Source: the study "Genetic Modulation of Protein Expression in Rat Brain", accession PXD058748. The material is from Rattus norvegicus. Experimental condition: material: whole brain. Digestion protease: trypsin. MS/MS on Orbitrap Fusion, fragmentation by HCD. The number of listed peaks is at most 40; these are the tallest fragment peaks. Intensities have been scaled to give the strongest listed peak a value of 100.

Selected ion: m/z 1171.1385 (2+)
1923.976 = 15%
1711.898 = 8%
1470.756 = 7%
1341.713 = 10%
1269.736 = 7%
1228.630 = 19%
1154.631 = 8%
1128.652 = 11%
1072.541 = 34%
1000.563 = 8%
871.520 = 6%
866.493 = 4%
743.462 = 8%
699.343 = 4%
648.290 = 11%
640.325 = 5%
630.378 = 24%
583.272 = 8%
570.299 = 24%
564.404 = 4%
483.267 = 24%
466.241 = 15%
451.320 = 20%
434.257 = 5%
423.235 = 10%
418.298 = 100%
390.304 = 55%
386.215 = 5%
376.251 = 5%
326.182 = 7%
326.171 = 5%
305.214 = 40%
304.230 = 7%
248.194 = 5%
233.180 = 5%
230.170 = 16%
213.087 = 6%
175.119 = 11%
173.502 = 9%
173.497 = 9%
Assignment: (+304.21)-LPDLQEIGVPLYESPPGGR
Probability: 99%
Theoretical neutral mass: 2340.2650 Da
Precursor error: -1.1 ppm
Share of listed intensity explained: 76%
Bonds covered: 12 of 18
Source protein: Protocadherin-8 (Pcdh8, D3ZE55)
Protein positions: 1039-1057
Observed mass: 2340.262 Da
Peak assignments:
1923.976 = 15% [y18]
1711.898 = 8% [y16]
1470.756 = 7% [y14]
1341.713 = 10% [y13]
1269.736 = 7% [b9]
1228.630 = 19% [y12]
1154.631 = 8% [?]
1128.652 = 11% [?]
1072.541 = 34% [y10]
1000.563 = 8% [b6]
871.520 = 6% [b5]
866.493 = 4% [?]
743.462 = 8% [b4]
699.343 = 4% [y7]
648.290 = 11% [?]
640.325 = 5% [?]
630.378 = 24% [b3]
583.272 = 8% [internal PDLQE]
570.299 = 24% [y6]
564.404 = 4% [?]
483.267 = 24% [y5]
466.241 = 15% [y5-NH3]
451.320 = 20% [?]
434.257 = 5% [?]
423.235 = 10% [?]
418.298 = 100% [b1]
390.304 = 55% [a1]
386.215 = 5% [y4]
376.251 = 5% [?]
326.182 = 7% [?]
326.171 = 5% [internal PDL]
305.214 = 40% [tag ion]
304.230 = 7% [?]
248.194 = 5% [?]
233.180 = 5% [?]
230.170 = 16% [?]
213.087 = 6% [internal PD]
175.119 = 11% [y1]
173.502 = 9% [?]
173.497 = 9% [?]